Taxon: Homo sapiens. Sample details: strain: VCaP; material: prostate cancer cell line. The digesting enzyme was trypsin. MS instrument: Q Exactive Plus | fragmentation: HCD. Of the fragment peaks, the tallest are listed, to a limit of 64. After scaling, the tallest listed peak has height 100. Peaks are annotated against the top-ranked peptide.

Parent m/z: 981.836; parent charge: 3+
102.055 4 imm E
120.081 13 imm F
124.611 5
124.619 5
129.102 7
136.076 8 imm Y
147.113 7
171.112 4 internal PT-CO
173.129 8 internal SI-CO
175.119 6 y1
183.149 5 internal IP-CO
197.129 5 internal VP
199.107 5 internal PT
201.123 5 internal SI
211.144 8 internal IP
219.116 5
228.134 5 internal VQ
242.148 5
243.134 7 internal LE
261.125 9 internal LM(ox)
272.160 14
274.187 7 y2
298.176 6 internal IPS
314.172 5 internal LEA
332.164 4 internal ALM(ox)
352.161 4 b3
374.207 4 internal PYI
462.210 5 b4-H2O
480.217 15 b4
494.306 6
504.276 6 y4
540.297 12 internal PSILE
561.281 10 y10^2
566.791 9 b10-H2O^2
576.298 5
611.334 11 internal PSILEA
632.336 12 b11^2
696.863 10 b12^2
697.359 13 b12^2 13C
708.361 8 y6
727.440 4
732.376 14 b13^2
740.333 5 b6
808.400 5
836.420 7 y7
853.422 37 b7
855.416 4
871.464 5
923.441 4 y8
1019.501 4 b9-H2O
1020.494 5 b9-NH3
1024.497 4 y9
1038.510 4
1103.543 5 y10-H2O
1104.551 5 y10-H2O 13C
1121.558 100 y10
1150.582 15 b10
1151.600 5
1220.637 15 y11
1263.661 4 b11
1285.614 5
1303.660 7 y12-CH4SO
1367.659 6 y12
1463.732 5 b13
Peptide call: N(deam)HVQPYIPSILEALM(ox)VPTSQGFTEVR 0.98
Elemental formula: C132H207N33O41S
Share of listed intensity explained: 84%
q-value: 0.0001
Protein's organism: Homo sapiens
Residues the ladder does not order: N1-V3, P5-Y6, P8-I10, G21-F22, T23-E24